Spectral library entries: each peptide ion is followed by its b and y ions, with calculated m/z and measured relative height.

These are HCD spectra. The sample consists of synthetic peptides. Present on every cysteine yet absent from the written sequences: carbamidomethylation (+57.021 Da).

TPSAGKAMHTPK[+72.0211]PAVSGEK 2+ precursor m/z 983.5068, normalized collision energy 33
984.5360,"999"(y9+) 357.1768,"563"(b4+) 199.1077,"469"(b2+) 147.1128,"447"(y1+) 286.1397,"351"(b3+)

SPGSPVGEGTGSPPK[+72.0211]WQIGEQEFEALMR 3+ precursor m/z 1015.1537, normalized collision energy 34
1209.5569,"999"(y10+) 175.1190,"380"(y1+) 1322.6409,"358"(y11+) 1016.0038,"267"(y16++) 1401.6738,"255"(y25++) 1013.4534,"241"(b12+)
1450.6995,"189"(y12+) 1023.4928,"185"(y8+) 1059.5199,"178"(y17++) 766.3916,"166"(y6+) 1152.5354,"134"(y9+) 1636.7788,"116"(y13+)
895.4342,"97"(y7+) 490.2806,"95"(y4+) 1407.6750,"81"(b15+) 242.1135,"81"(b3+) 306.1594,"80"(y2+) 329.1456,"78"(b4+)
185.0921,"77"(b2+) 797.3808,"77"(b16++) 419.2435,"72"(y3+) 525.2667,"60"(b6+) 619.3232,"55"(y5+)

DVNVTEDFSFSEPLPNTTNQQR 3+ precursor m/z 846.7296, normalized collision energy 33
175.1190,"999"(y1+) 958.4701,"938"(y8+) 646.3267,"609"(y5+) 1168.6069,"375"(y10+) 479.7387,"287"(y8++) 329.1456,"280"(b3+)
215.1026,"230"(b2+) 861.4173,"180"(y7+) 428.2140,"130"(b4+) 747.3744,"126"(y6+) 1384.6815,"61"(y12+) 545.2791,"60"(y4+)
1071.5542,"56"(y9+) 431.2361,"48"(y3+)

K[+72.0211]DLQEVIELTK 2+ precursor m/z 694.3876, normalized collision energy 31
316.1503,"999"(b2+) 429.2344,"517"(b3+) 831.4822,"422"(y7+) 1072.6249,"383"(y9+) 490.2871,"345"(y4+) 248.1605,"323"(y2+)
959.5408,"286"(y8+) 603.3712,"266"(y5+) 1187.6519,"265"(y10+) 702.4396,"246"(y6+) 361.2445,"218"(y3+) 147.1128,"214"(y1+)
686.3356,"108"(b5+) 557.2930,"101"(b4+) 785.4039,"74"(b6+) 1027.5306,"35"(b8+) 898.4880,"31"(b7+) 536.8160,"16"(y9++)
621.3348,"14"(b10++) 393.2056,"10"(b6++) 1241.6624,"3"(b10+) 449.7477,"2"(b7++) 1140.6146,"1"(b9+)

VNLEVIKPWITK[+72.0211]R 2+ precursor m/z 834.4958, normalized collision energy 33
872.4988,"999"(y6+) 1000.5938,"402"(y7+) 1113.6779,"391"(y8+) 214.1186,"377"(b2+) 456.2453,"366"(b4+) 1212.7463,"221"(y9+)
327.2027,"194"(b3+) 1341.7889,"140"(y10+) 555.3137,"134"(b5+) 175.1190,"84"(y1+) 476.2827,"61"(y3+) 727.9401,"53"(y11++)
500.8005,"38"(y7++) 775.4461,"36"(y5+) 671.3981,"33"(y10++) 1454.8729,"32"(y11+) 589.3668,"28"(y4+) 436.7531,"23"(y6++)
784.9616,"22"(y12++) 668.3978,"18"(b6+) 557.3426,"14"(y8++)

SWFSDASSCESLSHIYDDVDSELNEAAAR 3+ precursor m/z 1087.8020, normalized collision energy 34
274.1186,"999"(b2+) 175.1190,"376"(y1+) 960.4745,"376"(y9+) 1567.6870,"355"(y14+) 1404.6238,"234"(y13+) 1289.5968,"215"(y12+)
1075.5015,"211"(y10+) 1174.5698,"171"(y11+) 1421.1094,"168"(y26++) 388.2303,"134"(y4+) 1680.7711,"116"(y15+) 1817.8301,"110"(y16+)
744.3999,"104"(y7+) 421.1870,"86"(b3+) 631.3158,"84"(y6+) 1009.4767,"77"(y18++)

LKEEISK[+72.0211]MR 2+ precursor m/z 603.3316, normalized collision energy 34
964.4768,"999"(y7+) 835.4342,"333"(y6+) 546.7896,"225"(y8++) 593.3076,"219"(y4+) 706.3916,"197"(y5+) 242.1863,"115"(b2+)
175.1190,"98"(y1+) 371.2289,"73"(b3+) 506.2755,"37"(y3+) 1092.5718,"28"(y8+) 306.1594,"24"(y2+) 500.2715,"23"(b4+)
613.3555,"8"(b5+) 1031.5442,"7"(b8+)

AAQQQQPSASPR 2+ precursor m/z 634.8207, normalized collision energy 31
143.0815,"999"(b2+) 614.3256,"383"(y6+) 175.1190,"198"(y1+) 998.5014,"186"(y9+) 272.1717,"178"(y2+) 742.3842,"166"(y7+)
517.2729,"145"(y5+) 870.4428,"111"(y8+) 527.2573,"82"(b5+) 399.1987,"79"(b4+) 359.2037,"52"(y3+) 271.1401,"41"(b3+)
435.7250,"37"(y8++) 655.3158,"33"(b6+) 599.3022,"28"(y11++) 430.2408,"21"(y4+)